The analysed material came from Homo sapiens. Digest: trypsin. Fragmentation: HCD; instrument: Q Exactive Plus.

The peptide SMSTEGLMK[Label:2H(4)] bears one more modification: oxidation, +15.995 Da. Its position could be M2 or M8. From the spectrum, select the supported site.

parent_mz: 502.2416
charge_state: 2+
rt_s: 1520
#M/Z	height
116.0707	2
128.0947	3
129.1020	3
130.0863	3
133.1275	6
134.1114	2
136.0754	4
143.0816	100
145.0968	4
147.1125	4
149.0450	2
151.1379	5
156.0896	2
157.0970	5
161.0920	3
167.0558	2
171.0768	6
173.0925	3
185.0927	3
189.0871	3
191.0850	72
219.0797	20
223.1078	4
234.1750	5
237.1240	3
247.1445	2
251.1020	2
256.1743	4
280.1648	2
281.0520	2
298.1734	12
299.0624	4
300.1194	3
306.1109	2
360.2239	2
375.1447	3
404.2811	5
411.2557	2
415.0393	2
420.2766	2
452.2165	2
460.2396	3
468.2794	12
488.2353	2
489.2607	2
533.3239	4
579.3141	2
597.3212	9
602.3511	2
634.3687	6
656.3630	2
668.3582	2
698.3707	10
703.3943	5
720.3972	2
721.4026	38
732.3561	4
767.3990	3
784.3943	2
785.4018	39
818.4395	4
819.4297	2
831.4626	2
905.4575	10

The peptide is SMSTEGLM[Oxidation]K[Label:2H(4)]; the site is M8. Fits M8, not M2: b2 at 219.0797, y2 at 298.1734 and y7 at 785.4018.

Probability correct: 0.99
Annotation: 133.1275 -> y1-H2O, 134.1114 -> y1-NH3, 151.1379 -> y1, 191.0850 -> a2, 219.0797 -> b2, 234.1750 -> y2-CH4SO, 280.1648 -> y2-H2O, 298.1734 -> y2, 306.1109 -> b3, 404.2811 -> y4-CH4SO, 411.2557 -> y3, 468.2794 -> y4, 533.3239 -> y5-CH4SO, 579.3141 -> y5-H2O, 597.3212 -> y5, 634.3687 -> y6-CH4SO, 698.3707 -> y6, 721.4026 -> y7-CH4SO, 785.4018 -> y7